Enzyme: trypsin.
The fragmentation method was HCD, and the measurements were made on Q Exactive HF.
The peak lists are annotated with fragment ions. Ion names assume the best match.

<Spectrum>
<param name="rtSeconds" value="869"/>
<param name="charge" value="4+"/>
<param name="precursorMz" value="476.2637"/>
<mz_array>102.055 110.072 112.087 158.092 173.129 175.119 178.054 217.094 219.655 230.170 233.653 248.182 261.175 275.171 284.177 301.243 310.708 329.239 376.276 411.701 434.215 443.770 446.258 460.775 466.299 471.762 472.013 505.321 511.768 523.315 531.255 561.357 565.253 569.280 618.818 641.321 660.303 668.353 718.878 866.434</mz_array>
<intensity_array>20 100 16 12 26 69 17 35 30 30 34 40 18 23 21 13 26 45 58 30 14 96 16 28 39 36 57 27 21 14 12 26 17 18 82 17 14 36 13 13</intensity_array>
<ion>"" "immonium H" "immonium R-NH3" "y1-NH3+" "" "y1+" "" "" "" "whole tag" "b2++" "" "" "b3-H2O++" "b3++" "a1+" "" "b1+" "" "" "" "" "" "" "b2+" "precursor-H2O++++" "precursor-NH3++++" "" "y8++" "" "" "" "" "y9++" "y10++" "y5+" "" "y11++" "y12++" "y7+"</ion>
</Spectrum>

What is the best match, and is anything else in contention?
[TMT6plex]-VHTVVDRPQPMTHR 99%

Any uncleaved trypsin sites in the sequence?
No missed sites.

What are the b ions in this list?
b1, b2 and b3.

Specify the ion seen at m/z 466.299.
m/z 466.299 is b2+: the first 2 residues (VH), charge 1+.